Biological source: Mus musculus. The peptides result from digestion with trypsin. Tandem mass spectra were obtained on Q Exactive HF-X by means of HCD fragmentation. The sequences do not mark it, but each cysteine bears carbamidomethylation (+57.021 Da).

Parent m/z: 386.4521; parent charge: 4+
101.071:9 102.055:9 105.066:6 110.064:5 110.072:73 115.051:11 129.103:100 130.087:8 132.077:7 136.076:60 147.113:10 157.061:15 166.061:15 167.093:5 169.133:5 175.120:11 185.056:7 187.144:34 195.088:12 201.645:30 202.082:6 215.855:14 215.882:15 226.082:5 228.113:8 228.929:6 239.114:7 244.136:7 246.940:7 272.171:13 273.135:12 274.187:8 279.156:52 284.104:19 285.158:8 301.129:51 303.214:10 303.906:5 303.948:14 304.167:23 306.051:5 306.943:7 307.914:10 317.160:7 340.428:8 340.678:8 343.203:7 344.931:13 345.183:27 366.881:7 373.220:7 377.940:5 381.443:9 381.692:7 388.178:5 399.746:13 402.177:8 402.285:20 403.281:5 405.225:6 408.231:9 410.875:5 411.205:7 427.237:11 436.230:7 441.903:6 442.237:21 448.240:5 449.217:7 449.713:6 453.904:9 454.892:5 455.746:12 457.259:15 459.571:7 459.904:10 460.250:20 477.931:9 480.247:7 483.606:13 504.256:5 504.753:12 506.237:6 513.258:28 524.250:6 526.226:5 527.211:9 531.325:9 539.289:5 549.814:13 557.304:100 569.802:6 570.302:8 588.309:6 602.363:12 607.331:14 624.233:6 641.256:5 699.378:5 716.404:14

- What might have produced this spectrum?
  SNQN[Deamidated]GKDLKPSTPR
Conf.: 98%

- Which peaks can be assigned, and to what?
    175.120 y(1) +R
  272.171 y(2) +P
  373.220 y(3) +T
  460.250 y(4) +S
  557.304 y(5) +P
  279.156 y(5) 2+
  343.203 y(6) 2+ +K
  399.746 y(7) 2+ +L
  457.259 y(8) 2+ +D
  549.814 y(10) 2+ +GK
  366.881 y(10) 3+
  607.331 y(11) 2+ +N[Deamidated]
  405.225 y(11) 3+
  304.167 y(11) 4+
  202.082 b(2) +SN
  442.237 y(4)-H2O
  539.289 y(5)-H2O
  185.056 b(2)-NH3
  101.071 Imm-Q